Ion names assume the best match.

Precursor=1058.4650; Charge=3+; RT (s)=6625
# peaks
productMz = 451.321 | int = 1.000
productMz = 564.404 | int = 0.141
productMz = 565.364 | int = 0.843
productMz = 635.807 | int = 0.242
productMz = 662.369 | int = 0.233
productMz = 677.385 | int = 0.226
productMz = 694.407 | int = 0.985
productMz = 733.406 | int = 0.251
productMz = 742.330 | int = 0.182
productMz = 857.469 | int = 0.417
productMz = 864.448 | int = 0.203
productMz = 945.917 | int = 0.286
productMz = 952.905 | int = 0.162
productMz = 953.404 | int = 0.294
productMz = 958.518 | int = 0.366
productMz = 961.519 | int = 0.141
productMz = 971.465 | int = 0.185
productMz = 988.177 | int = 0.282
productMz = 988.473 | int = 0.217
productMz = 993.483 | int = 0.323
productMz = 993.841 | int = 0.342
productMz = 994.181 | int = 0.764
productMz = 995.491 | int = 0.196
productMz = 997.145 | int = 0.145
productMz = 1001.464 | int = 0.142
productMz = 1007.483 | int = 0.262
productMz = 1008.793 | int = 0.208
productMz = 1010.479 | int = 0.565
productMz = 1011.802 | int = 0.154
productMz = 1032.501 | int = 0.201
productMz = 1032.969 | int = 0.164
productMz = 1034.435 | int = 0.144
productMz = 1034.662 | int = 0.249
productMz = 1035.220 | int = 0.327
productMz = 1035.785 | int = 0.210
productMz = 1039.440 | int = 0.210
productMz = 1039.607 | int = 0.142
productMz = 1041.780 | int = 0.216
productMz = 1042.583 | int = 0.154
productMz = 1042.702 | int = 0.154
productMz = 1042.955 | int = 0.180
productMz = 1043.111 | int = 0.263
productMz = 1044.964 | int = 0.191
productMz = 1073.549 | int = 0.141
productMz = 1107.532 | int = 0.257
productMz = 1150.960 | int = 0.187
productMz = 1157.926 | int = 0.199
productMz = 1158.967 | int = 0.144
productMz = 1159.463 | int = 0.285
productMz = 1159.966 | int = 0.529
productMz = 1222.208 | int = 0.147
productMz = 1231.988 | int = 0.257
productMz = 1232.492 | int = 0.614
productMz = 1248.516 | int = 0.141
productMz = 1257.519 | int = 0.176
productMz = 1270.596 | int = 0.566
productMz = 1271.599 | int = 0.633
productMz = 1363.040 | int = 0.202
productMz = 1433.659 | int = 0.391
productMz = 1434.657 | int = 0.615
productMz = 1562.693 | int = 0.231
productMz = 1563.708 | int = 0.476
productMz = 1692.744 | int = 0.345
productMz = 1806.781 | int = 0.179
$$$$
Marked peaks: y1 +K[TMTpro] at 451.321; y2 +N at 565.364; y3 +E at 694.407; y4 +Y at 857.469; y5 +T at 958.518; y6 +D at 1073.549; b3 +[TMTpro]-DLE at 662.369; b4 +A at 733.406; b5 +M at 864.448; b6 +E at 993.483; b7 +N at 1107.532; b8 +Y at 1270.596; b9 +Y at 1433.659; b10 +E at 1562.693; y3-NH3 at 677.385; b8+i at 1271.599; b9+i at 1434.657
Interpretation: [TMTpro]-DLEAMENYYEENT[Phospho]NDTYENK[TMTpro]
Estimated probability: 0.98
Chemical formula: C120[13C]14H200N27[15N]4O53PS
Monoisotopic mass: 3172.3717 Da
Precursor error: +0.5 ppm
Explained intensity: 40%
Backbone bonds with an ion: 14 of 19
From protein: Multidrug resistance protein 1 (PF3D7_0523000, Q7K6A5)
Position in protein: 484-503
Residues whose order the peaks leave open: D1-E3, E11-N14

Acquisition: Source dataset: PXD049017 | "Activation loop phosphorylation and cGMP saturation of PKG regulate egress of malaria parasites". The sample was sourced from Plasmodium falciparum 3D7. Sample conditions: strain: 3D7; material: schizonts; treatment: compound 2 for 2 h then washout for 15 min; extract: phosphopeptides (SMOAC TiO2 and Fe-NTA), high pH reversed-phase fraction; tmt mix: PKG-GFP control, pkg T695A and pkg T695E lines (rapamycin treated), 3 biological x 2 technical replicates; fraction: 4. Proteolysis was carried out with trypsin. The fragmentation method was CID, and the measurements were made on Orbitrap Eclipse.